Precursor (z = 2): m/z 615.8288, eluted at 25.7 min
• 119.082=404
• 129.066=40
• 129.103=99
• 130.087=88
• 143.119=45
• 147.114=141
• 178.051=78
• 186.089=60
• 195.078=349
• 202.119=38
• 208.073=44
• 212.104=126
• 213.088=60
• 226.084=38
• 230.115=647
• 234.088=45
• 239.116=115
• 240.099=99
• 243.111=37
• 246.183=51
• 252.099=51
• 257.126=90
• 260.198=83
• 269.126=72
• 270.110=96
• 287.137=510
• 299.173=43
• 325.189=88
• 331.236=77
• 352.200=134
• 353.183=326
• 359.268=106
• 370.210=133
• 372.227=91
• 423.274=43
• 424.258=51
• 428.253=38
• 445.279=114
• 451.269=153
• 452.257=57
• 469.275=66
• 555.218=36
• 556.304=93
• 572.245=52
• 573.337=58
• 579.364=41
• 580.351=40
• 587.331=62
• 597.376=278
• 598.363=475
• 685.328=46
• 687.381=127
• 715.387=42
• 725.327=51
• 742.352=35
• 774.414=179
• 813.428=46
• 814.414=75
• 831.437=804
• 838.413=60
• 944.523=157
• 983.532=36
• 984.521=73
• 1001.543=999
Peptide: TQGLGSNQNALK (prob. 99%)
Elemental formula: C50H87N17O19 | Theoretical neutral mass: 1229.6364 Da | Precursor error: +5.4 ppm | Share of listed intensity explained: 55% | Neutral mass: 1229.643 Da
Labelled peaks: 147.114 y1, 260.198 y2, 331.236 y3, 445.279 y4, 573.337 y5, 687.381 y6, 774.414 y7, 831.437 y8, 944.523 y9, 1001.543 y10, 230.115 b2, 287.137 b3, 129.103 y1-18, 130.087 y1-17, 428.253 y4-17, 813.428 y8-18, 814.414 y8-17, 983.532 y10-18, 984.521 y10-17, 212.104 b2-18, 213.088 b2-17, 269.126 b3-18, 270.110 b3-17, 202.119 a2, 186.089 QG internal, 243.111 NQ internal, 299.173 QGL internal

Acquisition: Source species: Homo sapiens. Fragment ions were generated by HCD.